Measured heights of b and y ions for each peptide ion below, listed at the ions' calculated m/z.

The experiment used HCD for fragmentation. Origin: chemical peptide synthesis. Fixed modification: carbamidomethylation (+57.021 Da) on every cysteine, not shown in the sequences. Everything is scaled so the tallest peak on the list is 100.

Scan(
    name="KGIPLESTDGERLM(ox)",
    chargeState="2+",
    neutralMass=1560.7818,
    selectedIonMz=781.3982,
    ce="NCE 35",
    mz=[166.053,186.124,279.137,299.208,396.261,435.238,509.345,621.302,632.298,638.387,736.329,837.377,924.409,941.494,1053.452,1166.536,1263.589],
    intensity=[29,40,6,100,9,5,8,43,29,9,13,12,40,9,42,22,57],
    assignment=["y1","b2","y2","b3","b4","y3","b5","y5","y11^2+","b6","y6","y7","y8","b9","y9","y10","y11"]
)

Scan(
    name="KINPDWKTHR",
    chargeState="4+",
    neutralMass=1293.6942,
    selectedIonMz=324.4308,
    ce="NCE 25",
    mz=[156.593,175.119,178.618,207.116,242.186,243.138,271.164,312.178,313.831,356.229,364.204,413.226,421.717,453.282,470.243,527.265,541.320,568.309,727.400,842.427],
    intensity=[4,36,2,6,10,23,17,28,63,47,86,100,61,5,59,6,44,7,19,6],
    assignment=["y2^2+","y1","b3^2+","y3^2+","b2","y5^3+","y4^2+","y2","y7^3+","b3","y5^2+","y3","y6^2+","b4","y7^2+","y8^2+","y4","b5","y5","y6"]
)

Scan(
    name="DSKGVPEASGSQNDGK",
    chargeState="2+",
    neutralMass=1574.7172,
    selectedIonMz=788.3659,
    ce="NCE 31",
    mz=[147.113,204.134,331.161,388.183,433.204,487.251,687.336,705.316,730.852,792.348,863.385,1089.481,1245.571,1372.598],
    intensity=[6,6,5,17,3,46,7,5,10,7,6,100,12,5],
    assignment=["y1","y2","b3","b4","y4","b5","y14^2+","y7","y15^2+","y8","y9","y11","y13","b14"]
)

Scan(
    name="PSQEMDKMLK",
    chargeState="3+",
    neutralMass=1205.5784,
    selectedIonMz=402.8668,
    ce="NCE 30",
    mz=[147.113,185.092,260.170,260.197,313.151,383.204,391.237,442.193,474.202,519.332,555.270,573.234,634.359,688.261,765.400,816.356,894.442],
    intensity=[100,19,6,35,23,13,42,58,6,31,45,5,40,19,30,12,64],
    assignment=["y1","b2","y4^2+","y2","b3","y6^2+","y3","b4","b8^2+","y4","y9^2+","b5","y5","b6","y6","b7","y7"]
)